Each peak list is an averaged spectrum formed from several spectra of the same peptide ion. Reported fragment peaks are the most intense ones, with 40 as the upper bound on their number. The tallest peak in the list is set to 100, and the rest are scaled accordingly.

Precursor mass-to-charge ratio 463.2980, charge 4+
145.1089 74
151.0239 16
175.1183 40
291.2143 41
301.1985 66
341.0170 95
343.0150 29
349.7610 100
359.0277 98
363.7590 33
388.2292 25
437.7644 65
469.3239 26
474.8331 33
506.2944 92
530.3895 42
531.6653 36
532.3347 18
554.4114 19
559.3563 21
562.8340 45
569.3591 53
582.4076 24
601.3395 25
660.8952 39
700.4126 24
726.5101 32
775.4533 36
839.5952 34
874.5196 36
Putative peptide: [+144.1021]-IK[+144.1021]PVLHVNK[+144.1021]VDR (confident, 99%)
Modified residues: an iTRAQ 4-plex tag on the N-terminus, an iTRAQ 4-plex tag on K2 and an iTRAQ 4-plex tag on K9
Elemental formula: C76[13C]9H148N23[15N]3O19
Calculated mass: 1849.1627 Da
Explained intensity: 55%
Cleavages seen: 7 of 11
Residues whose order the peaks leave open: P3-V4, N8-D11
What each peak is: 175.1183 -> y1; 775.4533 -> y5; 388.2292 -> y5^2; 874.5196 -> y6; 437.7644 -> y6^2; 506.2944 -> y7^2; 562.8340 -> y8^2; 660.8952 -> y10^2; 531.6653 -> y11^3; 530.3895 -> b2; 726.5101 -> b4; 363.7590 -> b4^2; 839.5952 -> b5; 559.3563 -> b11^3; 469.3239 -> K[+144.1021]PV internal; 582.4076 -> K[+144.1021]PVL internal; 601.3395 -> NK[+144.1021]VD internal; 145.1089 -> intact tag

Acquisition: Sample species: Plasmodium falciparum. The spectra were recorded with HCD fragmentation.